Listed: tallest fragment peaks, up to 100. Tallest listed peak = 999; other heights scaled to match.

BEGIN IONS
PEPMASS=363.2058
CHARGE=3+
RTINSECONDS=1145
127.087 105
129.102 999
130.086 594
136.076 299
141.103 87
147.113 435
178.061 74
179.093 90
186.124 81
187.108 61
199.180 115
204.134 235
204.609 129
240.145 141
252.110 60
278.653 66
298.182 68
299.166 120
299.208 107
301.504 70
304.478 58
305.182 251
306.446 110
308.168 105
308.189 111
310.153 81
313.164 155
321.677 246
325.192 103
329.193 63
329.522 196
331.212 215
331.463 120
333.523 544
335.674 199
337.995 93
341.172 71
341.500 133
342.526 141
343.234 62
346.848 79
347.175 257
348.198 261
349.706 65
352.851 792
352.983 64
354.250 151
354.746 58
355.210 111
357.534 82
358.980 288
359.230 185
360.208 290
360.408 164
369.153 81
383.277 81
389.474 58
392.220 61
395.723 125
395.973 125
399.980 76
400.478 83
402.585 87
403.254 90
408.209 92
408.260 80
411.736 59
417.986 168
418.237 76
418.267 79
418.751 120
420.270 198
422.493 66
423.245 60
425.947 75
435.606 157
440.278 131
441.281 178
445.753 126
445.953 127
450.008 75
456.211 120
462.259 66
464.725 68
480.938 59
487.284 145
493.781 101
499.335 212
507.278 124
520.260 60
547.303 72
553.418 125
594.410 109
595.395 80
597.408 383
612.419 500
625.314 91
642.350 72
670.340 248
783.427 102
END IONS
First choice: [+57.0215]-GHRVYITGK
How sure: 0.65
Competing matches: GH[+57.0215]RVYITGK [0.20]
Precursor neutral mass: 1086.596 Da
Peak identities for the leading candidate:
mz,ion
147.11,y1+
204.13,y2+
305.18,y3+
418.27,y4+
418.75,y7++
487.28,y8++
325.19,y8+++
252.11,b2+
408.21,b3+
204.61,b3++
507.28,b4+
670.34,b5+
335.67,b5++
783.43,b6+
392.22,b6++
129.10,y1-H2O+
130.09,y1-NH3+
186.12,y2-H2O+
187.11,y2-NH3+
642.35,a5+
357.53,parent-NH3+++
136.08,immonium Y

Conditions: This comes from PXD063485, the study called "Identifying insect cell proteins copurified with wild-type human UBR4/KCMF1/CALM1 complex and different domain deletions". Species: Trichoplusia ni. Experimental condition: strain: High Five cells; material: purified recombinant human UBR4/KCMF1/CALM1 complex with copurified insect proteins; extract: HisTrap affinity and size-exclusion purification. Cleavage enzyme: trypsin. These are HCD spectra acquired on Orbitrap Exploris 480.